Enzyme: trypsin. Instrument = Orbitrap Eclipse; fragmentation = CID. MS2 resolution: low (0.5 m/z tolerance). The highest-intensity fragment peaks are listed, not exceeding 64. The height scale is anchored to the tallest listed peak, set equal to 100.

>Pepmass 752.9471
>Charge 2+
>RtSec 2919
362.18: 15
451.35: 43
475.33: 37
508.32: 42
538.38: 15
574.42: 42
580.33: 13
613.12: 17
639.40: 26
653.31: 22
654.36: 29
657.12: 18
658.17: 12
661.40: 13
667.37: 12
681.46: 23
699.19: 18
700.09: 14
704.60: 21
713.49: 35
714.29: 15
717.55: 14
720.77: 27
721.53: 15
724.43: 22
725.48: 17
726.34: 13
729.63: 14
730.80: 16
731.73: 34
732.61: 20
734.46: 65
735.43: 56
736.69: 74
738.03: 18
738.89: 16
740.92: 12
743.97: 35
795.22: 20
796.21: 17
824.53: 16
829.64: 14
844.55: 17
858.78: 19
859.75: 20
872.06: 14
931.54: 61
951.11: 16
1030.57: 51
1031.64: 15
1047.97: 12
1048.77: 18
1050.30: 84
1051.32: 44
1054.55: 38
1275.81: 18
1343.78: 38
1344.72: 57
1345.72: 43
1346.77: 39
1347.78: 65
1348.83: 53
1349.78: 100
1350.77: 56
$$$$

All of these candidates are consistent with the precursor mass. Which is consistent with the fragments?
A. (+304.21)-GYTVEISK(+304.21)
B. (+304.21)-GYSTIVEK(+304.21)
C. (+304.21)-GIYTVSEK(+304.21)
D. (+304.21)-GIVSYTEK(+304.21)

Option D: (+304.21)-GIVSYTEK(+304.21).

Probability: 99%
Identified fragments: 451.35 = y1; 580.33 = y2; 681.46 = y3; 844.55 = y4; 931.54 = y5; 1030.57 = y6; 362.18 = b1; 475.33 = b2; 574.42 = b3; 661.40 = b4; 824.53 = b5; 1054.55 = b7; 743.97 = p-H2O^2; 1031.64 = y6 13C